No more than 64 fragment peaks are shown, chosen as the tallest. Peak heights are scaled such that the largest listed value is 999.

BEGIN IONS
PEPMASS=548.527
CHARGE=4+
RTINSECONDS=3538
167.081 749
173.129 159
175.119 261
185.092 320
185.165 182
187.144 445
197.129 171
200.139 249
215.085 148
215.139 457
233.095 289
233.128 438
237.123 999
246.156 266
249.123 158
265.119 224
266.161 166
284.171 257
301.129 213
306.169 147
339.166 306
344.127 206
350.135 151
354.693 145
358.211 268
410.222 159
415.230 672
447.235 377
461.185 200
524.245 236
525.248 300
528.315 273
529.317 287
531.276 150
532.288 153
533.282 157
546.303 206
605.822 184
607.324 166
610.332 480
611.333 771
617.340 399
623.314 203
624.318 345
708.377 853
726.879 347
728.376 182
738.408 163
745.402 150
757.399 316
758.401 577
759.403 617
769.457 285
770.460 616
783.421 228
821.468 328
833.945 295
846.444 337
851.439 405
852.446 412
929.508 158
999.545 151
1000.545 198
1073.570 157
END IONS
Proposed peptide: EMTYTLLEHNITQAVYHK
Confidence: firm
Theoretical neutral mass: 2190.0779 Da
Matched intensity: 19%
Bonds covered: 11 of 17
Neutral mass: 2190.079 Da
Fragment matches:
mz,ion
233.10,a2
266.16,y2-H2O
284.17,y2
344.13,b3-H2O
447.24,y3
546.30,y4
605.82,y10^2
617.34,y5
726.88,y12^2
728.38,y6-NH3
745.40,y6
783.42,y13^2
833.95,y14^2
846.44,y7
1073.57,y9
Likely also present: RIPNEFIGALIGPGGK, charge 3, m/z 546.98; its peaks: y5 415.23, y6 528.32, b5 610.33, b6 757.40, y9 769.46

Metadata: Species: Maribacter sp. MAR_2009_72. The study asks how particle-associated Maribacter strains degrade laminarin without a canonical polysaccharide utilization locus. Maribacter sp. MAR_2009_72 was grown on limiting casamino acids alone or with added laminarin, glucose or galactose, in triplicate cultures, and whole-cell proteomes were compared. Sample details: strain: MAR_2009_72 (DSM 29384); material: cells; medium: HaHa_100V with 0.3 g/L casamino acids; treatment: galactose; dose: 2 g/L; time: harvest at OD600 0.25. Proteins were digested with trypsin. Recorded with HCD fragmentation (instrument: Q Exactive HF).